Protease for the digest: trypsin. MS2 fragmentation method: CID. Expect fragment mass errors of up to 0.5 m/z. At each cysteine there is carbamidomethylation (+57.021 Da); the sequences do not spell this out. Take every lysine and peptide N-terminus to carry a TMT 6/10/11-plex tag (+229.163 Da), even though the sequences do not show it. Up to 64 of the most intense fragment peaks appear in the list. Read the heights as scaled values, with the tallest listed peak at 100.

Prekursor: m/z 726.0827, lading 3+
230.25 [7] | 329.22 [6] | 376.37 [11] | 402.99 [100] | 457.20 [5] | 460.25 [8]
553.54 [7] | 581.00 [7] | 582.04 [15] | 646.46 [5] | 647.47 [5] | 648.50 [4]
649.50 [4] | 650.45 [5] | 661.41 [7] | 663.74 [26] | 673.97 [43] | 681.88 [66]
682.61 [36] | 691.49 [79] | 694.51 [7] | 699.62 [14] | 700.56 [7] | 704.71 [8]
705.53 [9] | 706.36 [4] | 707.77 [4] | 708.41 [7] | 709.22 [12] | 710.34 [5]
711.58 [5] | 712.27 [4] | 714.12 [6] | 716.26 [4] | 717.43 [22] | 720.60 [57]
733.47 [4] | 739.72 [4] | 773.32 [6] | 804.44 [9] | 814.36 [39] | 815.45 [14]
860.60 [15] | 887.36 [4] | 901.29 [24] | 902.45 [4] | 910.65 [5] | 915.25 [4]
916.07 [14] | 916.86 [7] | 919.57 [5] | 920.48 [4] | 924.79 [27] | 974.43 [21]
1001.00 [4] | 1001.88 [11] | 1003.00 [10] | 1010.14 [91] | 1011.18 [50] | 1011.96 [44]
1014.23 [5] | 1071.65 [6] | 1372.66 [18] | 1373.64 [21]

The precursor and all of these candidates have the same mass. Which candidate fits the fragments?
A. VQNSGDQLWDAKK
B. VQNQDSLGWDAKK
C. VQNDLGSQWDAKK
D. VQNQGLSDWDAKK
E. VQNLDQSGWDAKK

Candidate B.

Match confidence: confident, 99%
Explained peaks:
b(1): 329.22
y(1): 376.37
y(3)²⁺: 402.99
b(2): 457.20
y(4)²⁺: 460.25
y(6)²⁺: 582.04
y(8)²⁺: 681.88
b(4): 699.62
b(4)+i: 700.56
y(2): 733.47
y(9)²⁺: 739.72
y(3): 804.44
b(5): 814.36
b(5)+i: 815.45
y(11)²⁺: 860.60
b(12)²⁺ or b(6): 901.29
y(4): 919.57
y(12)²⁺: 924.79
b(8): 1071.65
b(10): 1372.66